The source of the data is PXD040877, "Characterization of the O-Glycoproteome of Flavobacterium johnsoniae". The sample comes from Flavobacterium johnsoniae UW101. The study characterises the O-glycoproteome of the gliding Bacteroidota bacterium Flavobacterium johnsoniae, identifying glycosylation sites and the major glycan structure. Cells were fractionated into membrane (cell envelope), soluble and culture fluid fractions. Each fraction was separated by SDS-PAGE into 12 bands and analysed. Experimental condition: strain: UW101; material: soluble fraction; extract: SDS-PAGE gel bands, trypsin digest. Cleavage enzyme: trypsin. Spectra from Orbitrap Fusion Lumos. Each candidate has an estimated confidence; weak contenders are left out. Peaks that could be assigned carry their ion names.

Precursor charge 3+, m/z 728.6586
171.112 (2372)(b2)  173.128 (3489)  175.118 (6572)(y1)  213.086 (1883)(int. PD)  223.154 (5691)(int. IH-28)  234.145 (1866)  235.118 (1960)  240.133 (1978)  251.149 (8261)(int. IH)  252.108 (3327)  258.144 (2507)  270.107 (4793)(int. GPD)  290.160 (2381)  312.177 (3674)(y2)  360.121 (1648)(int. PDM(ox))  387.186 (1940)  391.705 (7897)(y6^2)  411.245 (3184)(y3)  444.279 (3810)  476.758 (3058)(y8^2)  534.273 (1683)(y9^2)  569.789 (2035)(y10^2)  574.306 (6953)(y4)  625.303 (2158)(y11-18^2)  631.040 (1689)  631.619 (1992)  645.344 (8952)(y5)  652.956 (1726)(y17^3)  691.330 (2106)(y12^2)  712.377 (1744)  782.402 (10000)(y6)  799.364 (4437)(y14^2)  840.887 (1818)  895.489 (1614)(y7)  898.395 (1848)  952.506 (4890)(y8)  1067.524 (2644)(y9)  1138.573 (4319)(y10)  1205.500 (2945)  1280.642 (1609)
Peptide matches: {"AVGPDM(ox)SENEADGIHAYVHR": 0.99}
Molecular formula: C91H138N28O33S
Explained intensity: 74%
Bond coverage: 14 of 19
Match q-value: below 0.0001
Organism: Flavobacterium johnsoniae
Precursor neutral mass: 2182.954 Da